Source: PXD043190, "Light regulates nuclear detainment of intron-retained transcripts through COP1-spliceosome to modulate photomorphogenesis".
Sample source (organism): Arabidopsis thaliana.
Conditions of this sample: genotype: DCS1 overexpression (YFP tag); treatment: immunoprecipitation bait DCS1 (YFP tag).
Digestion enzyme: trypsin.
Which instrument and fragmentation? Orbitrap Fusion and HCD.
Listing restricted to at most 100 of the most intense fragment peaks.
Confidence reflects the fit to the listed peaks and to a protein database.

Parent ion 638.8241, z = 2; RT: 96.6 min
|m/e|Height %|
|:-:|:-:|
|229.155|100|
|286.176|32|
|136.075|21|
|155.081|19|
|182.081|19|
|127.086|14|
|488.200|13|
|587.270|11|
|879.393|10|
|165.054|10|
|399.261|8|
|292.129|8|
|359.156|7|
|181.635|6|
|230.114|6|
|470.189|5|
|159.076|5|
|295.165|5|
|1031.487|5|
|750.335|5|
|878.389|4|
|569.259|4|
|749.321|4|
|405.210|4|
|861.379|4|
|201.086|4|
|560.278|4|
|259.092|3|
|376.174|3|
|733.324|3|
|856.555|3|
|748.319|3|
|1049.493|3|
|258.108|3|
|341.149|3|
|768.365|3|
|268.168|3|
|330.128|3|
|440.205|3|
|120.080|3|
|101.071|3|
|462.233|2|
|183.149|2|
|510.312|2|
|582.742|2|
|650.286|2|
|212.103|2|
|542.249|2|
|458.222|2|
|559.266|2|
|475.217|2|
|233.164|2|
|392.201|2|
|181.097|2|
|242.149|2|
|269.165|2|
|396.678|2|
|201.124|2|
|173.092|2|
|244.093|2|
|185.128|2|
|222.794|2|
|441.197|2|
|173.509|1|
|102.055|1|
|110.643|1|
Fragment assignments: 229.155 = y2 +PL; 286.176 = y3 +G; 399.261 = y4 +L; 159.076 = b2 +TG; 230.114 = b3 +A; 359.156 = b4 +E; 488.200 = b5 +E; 587.270 = b6 +V; 750.335 = b7 +Y; 878.389 = b8 +Q; 268.168 = y3-H2O; 212.103 = b3-H2O; 341.149 = b4-H2O; 470.189 = b5-H2O; 569.259 = b6-H2O; 127.086 = int(GP-CO); 155.081 = int(GP); 173.092 = int(AE-CO); 201.086 = int(AE); 242.149 = int(QL); 258.108 = int(GAE); 259.092 = int(EE); 292.129 = int(YQ); 330.128 = int(AEE); 405.210 = int(YQL); 462.233 = int(YQLG); 101.071 = immonium Q; 102.055 = immonium E; 136.075 = immonium Y
Call: TGAEEVYQLGPL (secure, 99%)
PTMs: none
Molecular formula: C57H89N13O20
Theoretical neutral mass: 1275.6347 Da
Precursor error: -0.8 ppm
Backbone bonds with an ion: 9 of 11
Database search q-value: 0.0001
Cleavage: one end was not made by the enzyme
Stretches of unproven order: T1-G2, P11-L12